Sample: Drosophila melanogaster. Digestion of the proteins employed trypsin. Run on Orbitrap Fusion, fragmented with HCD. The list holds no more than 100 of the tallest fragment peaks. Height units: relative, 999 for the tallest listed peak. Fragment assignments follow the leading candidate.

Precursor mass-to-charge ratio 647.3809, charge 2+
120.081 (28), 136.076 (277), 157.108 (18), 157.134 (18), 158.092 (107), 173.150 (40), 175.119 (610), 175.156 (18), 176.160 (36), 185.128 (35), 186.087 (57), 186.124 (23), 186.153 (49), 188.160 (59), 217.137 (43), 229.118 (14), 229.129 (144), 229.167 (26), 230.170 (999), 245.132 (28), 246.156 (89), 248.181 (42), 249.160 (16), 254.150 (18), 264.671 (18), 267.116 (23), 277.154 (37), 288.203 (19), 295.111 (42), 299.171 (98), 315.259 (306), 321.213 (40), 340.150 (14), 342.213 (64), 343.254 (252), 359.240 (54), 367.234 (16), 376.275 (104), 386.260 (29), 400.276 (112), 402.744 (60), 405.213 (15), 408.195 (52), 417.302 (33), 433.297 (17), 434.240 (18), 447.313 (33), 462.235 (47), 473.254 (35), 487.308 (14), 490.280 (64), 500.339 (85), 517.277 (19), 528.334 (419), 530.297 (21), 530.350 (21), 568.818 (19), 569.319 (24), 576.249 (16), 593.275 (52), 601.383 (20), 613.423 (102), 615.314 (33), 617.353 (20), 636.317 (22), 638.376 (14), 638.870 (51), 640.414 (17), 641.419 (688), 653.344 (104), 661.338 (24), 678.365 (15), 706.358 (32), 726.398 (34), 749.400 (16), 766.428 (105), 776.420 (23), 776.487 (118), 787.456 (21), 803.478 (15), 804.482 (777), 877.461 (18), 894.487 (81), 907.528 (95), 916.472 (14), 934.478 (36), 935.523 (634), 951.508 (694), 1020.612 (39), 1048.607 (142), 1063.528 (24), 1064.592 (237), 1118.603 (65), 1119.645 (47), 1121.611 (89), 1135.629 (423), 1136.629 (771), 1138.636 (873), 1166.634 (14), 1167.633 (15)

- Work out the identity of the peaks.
  136.076 imm. Y
157.108 y1-H2O
157.134 int IA-CO
158.092 y1-NH3
175.119 y1
185.128 int IA
186.087 int GQ
217.137 int MI-CO
229.129 y2-NH3
230.170 cleaved tag
245.132 int MI
246.156 y2
249.160 int LY-CO
267.116 int YM-CO
277.154 int LY
295.111 int YM
299.171 int GQL
315.259 a1
342.213 y3-NH3
343.254 b1
359.240 y3
400.276 b2
405.213 int QLY
408.195 int LYM
462.235 int GQLY
473.254 y4-NH3
490.280 y4
500.339 a3
528.334 b3
613.423 a4
636.317 y5-NH3
638.376 parent-H2O(2+)
638.870 parent-NH3(2+)
641.419 b4
653.344 y5
749.400 y6-NH3
766.428 y6
776.487 a5
787.456 b5-NH3
804.482 b5
877.461 y7-NH3
894.487 y7
907.528 a6
934.478 y8-NH3
935.523 b6
951.508 y8
1020.612 a7
1048.607 b7
1119.645 b8

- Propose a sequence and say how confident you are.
  [TMT6plex]-IGQLYMIAR [firm, 99%]

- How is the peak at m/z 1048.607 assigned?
  The m/z 1048.607 peak is b7, meaning the first 7 residues (IGQLYMI), charge 1+.

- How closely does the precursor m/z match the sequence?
  The theoretical m/z is 647.3812, which gives an error of -0.4 ppm.